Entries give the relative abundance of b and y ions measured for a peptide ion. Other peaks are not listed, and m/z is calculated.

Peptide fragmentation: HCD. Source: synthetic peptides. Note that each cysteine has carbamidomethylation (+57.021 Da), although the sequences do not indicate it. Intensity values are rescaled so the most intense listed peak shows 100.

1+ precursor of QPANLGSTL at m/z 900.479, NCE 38
132.102 23 y1
226.119 69 b2
233.150 92 y2
297.156 92 b3
320.182 15 y3
411.199 54 b4
581.304 15 b6
668.336 15 b7
769.384 100 b8

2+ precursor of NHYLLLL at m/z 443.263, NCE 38
132.102 38 y1
245.186 8 y2
252.109 82 b2
415.172 100 b3
528.257 47 b4
641.341 10 b5

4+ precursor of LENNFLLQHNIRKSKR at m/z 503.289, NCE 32
175.119 17 y1
243.134 27 b2
346.881 3 y8+++
357.177 2 b3
390.246 1 y3
394.267 2 y6++
427.262 8 y10+++
451.288 9 y7++
464.956 9 y11+++
471.220 4 b4
513.979 14 y12+++
518.341 2 y4
519.818 38 y8++
540.970 5 b13+++
551.994 13 y13+++
583.847 66 y9++
590.008 35 y14+++
618.288 8 b5
633.022 21 y15+++
640.389 100 y10++
696.931 67 y11++
731.372 2 b6
770.465 33 y12++
810.952 1 b13++
827.487 12 y13++

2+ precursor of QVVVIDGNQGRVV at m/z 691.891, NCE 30
217.155 3 y2
228.134 29 b2
327.203 26 b3
426.271 10 b4
430.277 12 y4
479.259 3 y9++
539.355 5 b5
558.336 4 y5
583.817 3 b11++
672.379 14 y6
729.400 65 y7
844.427 100 y8
957.511 33 y9
1056.580 25 y10
1155.648 26 y11

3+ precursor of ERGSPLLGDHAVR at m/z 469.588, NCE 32
175.119 17 y1
215.606 2 b4++
241.645 33 y4++
264.132 41 b5++
274.187 8 y2
286.151 4 b2
299.159 9 y5++
320.674 5 b6++
327.670 24 y6++
345.224 30 y3
377.216 2 b7++
384.212 20 y7++
405.727 1 b8++
430.204 59 b4
482.283 61 y4
489.280 4 y9++
527.257 3 b5
531.770 6 b10++
561.307 1 y11++
567.289 2 b11++
597.310 16 y5
640.341 100 b6
654.332 90 y6
753.425 7 b7
767.416 36 y7
810.447 4 b8
880.500 4 y8
925.474 15 b9

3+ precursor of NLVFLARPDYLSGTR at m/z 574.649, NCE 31
175.119 4 y1
228.134 24 b2
327.203 16 b3
420.220 2 y4
474.271 1 b4
532.778 2 y9++
568.296 12 y10++
624.838 20 y11++
658.392 1 b6
696.367 10 y6
698.373 100 y12++
747.907 86 y13++
804.449 3 y14++
908.447 6 y8

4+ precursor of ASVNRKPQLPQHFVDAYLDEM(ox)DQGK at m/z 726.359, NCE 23
419.666 9 y7++
452.921 18 b12+++
476.208 18 y8++
501.944 45 b13+++
534.967 36 b14+++
573.309 73 b15+++
594.255 9 y5
596.988 100 b16+++
610.349 9 b11++
651.343 73 b17+++
678.878 36 b12++
689.037 27 b18+++
717.333 27 y18+++
723.298 18 y6
770.394 9 b20+++
838.325 82 y7
859.460 9 b15++
894.979 45 b16++
951.409 45 y8
976.510 55 b17++
1033.052 9 b18++
1114.472 18 y9
1300.536 18 y11

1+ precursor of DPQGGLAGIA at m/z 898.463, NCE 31
203.139 3 y2
213.087 4 b2
341.146 15 b3
398.167 18 b4
455.188 76 b5
568.273 95 b6
639.310 92 b7
696.331 100 b8
783.436 6 y9
809.415 48 b9

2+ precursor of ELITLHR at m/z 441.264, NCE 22
175.119 23 y1
243.134 80 b2
263.658 23 y4++
312.178 45 y2
320.200 70 y5++
356.218 9 b3
376.742 21 y6++
425.262 41 y3
457.266 4 b4
526.310 100 y4
639.394 62 y5
707.409 2 b6
752.478 1 y6

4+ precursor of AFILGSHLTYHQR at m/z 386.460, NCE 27
175.119 8 y1
219.113 24 b2
220.622 3 y3++
303.178 12 y2
318.835 6 y7+++
332.197 1 b3
347.846 4 y8+++
352.677 1 y5++
366.853 16 y9+++
404.548 27 y10+++
409.219 5 y6++
440.236 16 y3
442.242 1 y11+++
477.749 31 y7++
521.265 15 y8++
549.776 93 y9++
603.300 18 y4
606.318 100 y10++
662.860 6 y11++
704.347 57 y5
817.432 36 y6
954.490 2 y7

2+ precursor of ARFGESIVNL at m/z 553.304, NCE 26
132.102 7 y1
246.145 47 y2
324.659 1 b6++
345.213 9 y3
381.201 10 b7++
430.735 9 b8++
487.756 4 b9++
561.278 6 b5
648.310 17 b6
731.393 1 y7
761.394 85 b7
860.462 100 b8
974.505 20 b9

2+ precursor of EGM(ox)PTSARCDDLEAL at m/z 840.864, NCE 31
132.102 35 y1
187.071 12 b2
203.139 42 y2
332.182 7 y3
334.107 71 b3
618.735 15 b11++
619.239 7 b6
674.314 8 y12++
675.277 15 b12++
739.798 19 b13++
775.317 5 b14++
991.451 12 y8
1062.488 6 y9
1121.435 5 b10
1149.521 17 y10
1236.462 25 b11
1250.568 9 y11
1347.621 100 y12
1349.546 13 b12
1478.589 12 b13

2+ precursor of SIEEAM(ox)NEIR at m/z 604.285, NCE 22
175.119 17 y1
201.123 60 b2
288.203 13 y2
330.166 22 b3
339.666 2 y5++
375.184 7 y6++
417.246 5 y3
439.705 1 y7++
459.209 12 b4
504.227 58 y8++
530.246 6 b5
531.289 16 y4
560.769 6 y9++
677.281 3 b6
678.324 24 y5
749.361 41 y6
878.404 50 y7
920.367 4 b8
1007.446 100 y8
1033.451 4 b9

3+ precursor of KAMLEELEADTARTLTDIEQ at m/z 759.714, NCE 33
147.076 100 y1
200.139 3 b2
276.119 6 y2
331.180 4 b3
444.264 5 b4
573.307 4 b5
616.297 2 b11++
702.349 7 b6
729.867 3 b13++
780.390 4 b14++
815.433 10 b7
836.932 6 b15++
887.456 6 b16++
944.476 7 b8
944.970 59 b17++
1001.512 18 b18++
1015.513 3 b9
1066.033 17 b19++
1130.540 4 b10